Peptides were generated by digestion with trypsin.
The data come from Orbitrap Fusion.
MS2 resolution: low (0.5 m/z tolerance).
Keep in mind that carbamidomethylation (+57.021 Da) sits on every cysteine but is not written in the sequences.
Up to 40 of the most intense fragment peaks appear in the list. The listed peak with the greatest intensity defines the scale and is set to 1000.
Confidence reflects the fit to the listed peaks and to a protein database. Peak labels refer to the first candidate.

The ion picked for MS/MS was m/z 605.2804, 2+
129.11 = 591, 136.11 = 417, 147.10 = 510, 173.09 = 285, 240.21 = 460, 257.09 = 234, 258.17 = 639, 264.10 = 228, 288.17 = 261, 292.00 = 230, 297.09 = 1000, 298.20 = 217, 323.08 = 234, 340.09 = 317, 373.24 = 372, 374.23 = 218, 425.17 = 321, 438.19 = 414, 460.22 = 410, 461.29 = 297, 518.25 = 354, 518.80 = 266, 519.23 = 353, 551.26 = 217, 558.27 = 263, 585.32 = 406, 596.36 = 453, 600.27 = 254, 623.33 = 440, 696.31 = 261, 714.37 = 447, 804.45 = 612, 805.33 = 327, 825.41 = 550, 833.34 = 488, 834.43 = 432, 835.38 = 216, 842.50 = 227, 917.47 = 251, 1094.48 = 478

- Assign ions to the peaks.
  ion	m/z
y1 +K	147.10
y3 +YQ	438.19
y4 +F	585.32
y5 +E	714.37
y6 +Q	842.50
b2 +[Gln->pyro-Glu]-QQ	240.21
b3 +G	297.09
y1-H2O	129.11
y2-H2O	257.09
y2-NH3	258.17
y5-H2O	696.31
b8-H2O	917.47
precursor-H2O++	596.36
immonium Y	136.11

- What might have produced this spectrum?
  [Gln->pyro-Glu]-QQGAQEFYQK
Est. probability: 99%

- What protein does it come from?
  Orotate phosphoribosyltransferase (pyrE, Q112A1), residues 172 to 181.